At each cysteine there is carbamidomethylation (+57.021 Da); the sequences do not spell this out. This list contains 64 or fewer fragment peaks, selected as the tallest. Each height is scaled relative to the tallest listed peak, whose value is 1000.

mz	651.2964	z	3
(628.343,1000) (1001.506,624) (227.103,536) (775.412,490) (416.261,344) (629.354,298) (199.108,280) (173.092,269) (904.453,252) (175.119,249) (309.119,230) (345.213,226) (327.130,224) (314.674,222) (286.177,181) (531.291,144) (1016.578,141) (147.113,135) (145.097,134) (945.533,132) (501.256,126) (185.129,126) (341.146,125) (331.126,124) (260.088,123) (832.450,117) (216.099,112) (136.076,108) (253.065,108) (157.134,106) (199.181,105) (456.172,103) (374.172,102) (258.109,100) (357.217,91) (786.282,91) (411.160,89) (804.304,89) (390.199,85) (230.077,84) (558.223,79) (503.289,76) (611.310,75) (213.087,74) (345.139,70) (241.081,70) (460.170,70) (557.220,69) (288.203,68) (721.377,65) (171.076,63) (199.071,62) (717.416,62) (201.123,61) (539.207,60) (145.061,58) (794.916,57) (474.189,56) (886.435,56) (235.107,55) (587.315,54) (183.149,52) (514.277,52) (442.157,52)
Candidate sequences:
  ESQETNDFPEFPDQIR (prob. 0.99)
Theoretical neutral mass: 1950.8595 Da
Mass error: +4.0 ppm
Intensity explained: 60%
Backbone bonds with an ion: 10 of 15
Protein: Ras-related protein Rab-7a (rab-7, Q23146)
Species: Caenorhabditis elegans
Precursor neutral mass: 1950.867 Da
Marked peaks: {"y1": 175.12, "b2-H2O": 199.07, "int. PE-CO": 199.11, "int. PD": 213.09, "int. SQ": 216.10, "int. PE": 227.10, "int. ND": 230.08, "int. QE": 258.11, "y2": 288.20, "y5 2+": 314.67, "b3-H2O": 327.13, "int. TND": 331.13, "int. PDQ": 341.15, "b3": 345.14, "int. FPE": 374.17, "y3": 416.26, "b4-H2O": 456.17, "int. ETND": 460.17, "y8 2+": 501.26, "y4": 531.29, "b5-H2O": 557.22, "y5-NH3": 611.31, "y5": 628.34, "y6": 775.41, "b7": 804.30, "y7-H2O": 886.44, "y7": 904.45, "y8": 1001.51}

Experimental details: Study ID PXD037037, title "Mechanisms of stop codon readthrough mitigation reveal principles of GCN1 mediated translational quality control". Organisms in this study: Caenorhabditis elegans and Homo sapiens. Protein cleavage by trypsin. Which instrument and fragmentation? Q Exactive HF and HCD.